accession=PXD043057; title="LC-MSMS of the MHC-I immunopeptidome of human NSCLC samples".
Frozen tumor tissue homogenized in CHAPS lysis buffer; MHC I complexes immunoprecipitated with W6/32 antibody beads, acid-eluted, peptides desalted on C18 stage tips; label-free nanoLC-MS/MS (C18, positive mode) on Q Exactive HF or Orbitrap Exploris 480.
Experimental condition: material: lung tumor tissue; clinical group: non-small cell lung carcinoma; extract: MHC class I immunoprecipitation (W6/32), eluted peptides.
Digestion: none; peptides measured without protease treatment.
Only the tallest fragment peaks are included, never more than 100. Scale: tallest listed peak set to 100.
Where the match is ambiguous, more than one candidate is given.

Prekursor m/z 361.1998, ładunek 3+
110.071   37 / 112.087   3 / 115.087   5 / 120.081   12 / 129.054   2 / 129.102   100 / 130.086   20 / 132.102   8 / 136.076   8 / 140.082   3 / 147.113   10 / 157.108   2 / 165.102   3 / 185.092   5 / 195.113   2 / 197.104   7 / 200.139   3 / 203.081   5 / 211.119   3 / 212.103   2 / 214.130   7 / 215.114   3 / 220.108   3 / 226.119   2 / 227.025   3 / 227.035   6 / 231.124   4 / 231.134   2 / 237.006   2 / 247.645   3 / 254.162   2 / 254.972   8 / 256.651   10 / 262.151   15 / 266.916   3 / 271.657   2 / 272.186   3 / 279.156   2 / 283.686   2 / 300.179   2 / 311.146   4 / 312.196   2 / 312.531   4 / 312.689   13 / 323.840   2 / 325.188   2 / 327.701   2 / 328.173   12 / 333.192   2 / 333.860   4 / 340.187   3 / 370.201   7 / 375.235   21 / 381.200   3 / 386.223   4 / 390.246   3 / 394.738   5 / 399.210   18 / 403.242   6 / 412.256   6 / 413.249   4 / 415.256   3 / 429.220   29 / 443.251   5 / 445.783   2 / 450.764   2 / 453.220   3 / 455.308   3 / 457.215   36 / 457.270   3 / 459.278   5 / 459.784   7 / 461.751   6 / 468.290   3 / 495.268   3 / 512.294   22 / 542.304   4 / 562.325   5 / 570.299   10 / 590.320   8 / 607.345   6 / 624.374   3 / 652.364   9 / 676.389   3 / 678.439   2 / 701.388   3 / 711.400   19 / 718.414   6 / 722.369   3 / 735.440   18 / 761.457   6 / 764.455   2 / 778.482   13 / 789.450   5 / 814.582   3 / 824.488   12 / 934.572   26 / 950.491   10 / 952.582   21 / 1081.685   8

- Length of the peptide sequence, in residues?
  A total of 9 residues.

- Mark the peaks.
  imm. H	110.07
imm. R-NH3	112.09
y1	132.10
b2-NH3	197.10
b2	214.13
b4-H2O++	220.11
y4-H2O++	247.65
y4++	256.65
a3	300.18
b3-NH3	311.15
b3	328.17
y3	375.24
int(HSR)	381.20
a4	429.22
b4	457.22
y4-NH3	495.27
y4	512.29
a5	542.30
b5	570.30
b8	950.49

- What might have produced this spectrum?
  GRNELHSRL (prob. 99%)

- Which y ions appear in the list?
  y1, y3 and y4.

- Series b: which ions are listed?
  b2, b3, b4, b5 and b8.

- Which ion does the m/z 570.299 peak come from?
  m/z: 570.299 | Ion: b5 | Description: the first 5 residues (GRNEL), charge 1+

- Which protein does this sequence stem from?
  Zinc finger FYVE domain-containing protein 26 (ZFYVE26, Q68DK2), residues 809 to 817.